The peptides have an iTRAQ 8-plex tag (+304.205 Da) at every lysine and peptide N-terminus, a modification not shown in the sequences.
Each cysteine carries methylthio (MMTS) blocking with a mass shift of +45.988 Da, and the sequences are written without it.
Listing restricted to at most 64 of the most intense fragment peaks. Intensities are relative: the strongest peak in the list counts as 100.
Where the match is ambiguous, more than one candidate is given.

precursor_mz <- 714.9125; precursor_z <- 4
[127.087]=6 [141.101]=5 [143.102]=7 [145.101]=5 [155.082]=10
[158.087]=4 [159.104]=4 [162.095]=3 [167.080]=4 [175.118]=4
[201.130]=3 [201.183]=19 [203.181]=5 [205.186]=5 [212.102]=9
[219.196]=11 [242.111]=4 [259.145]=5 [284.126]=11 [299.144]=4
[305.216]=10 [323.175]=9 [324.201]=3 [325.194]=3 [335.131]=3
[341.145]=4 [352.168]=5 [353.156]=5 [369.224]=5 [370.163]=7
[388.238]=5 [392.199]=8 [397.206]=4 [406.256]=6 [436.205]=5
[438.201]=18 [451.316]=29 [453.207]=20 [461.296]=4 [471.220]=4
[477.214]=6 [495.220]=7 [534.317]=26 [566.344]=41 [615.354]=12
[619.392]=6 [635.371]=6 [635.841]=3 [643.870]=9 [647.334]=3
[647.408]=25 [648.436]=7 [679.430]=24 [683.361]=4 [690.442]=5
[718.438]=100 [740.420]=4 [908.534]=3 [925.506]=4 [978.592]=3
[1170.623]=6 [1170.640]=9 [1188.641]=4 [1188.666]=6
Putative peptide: TQIAPGSQTVLGIGPGPADLIDK
Confidence: 99%
PTMs: only the fixed ones
Monoisotopic mass: 2855.6218 Da
Explained intensity: 55%
Cleavages seen: 11 of 22
Protein match: Peptidyl-tRNA hydrolase 2, mitochondrial (PTRH2, Q9Y3E5)
Location: 149-171
Observed mass: 2855.621 Da
Order taken from the database: P5-T9, V10-I13, P15-P17, A18-L20
Assignments: internal PG-CO = 127.087, internal PG = 155.082, internal GPG = 212.102, internal PGS = 242.111, internal GPAD = 341.145, internal PADL = 397.206, b1+ = 406.256, y1+ = 451.316, internal PGSQT = 471.220, b2+ = 534.317, y2+ = 566.344, y9++ = 615.354, y10++ = 643.870, b3+ = 647.408, y3+ = 679.430, a4+ = 690.442, b4+ = 718.438, y6+ = 978.592, b9-H2O+ = 1170.640, b9+ = 1188.641

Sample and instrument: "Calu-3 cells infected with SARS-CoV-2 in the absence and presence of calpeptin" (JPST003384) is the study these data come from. The sample under study is from Homo sapiens. Sample conditions: strain: Calu-3; material: cells. Protein digestion was performed with trypsin. Instrument for these spectra: TripleTOF 5600.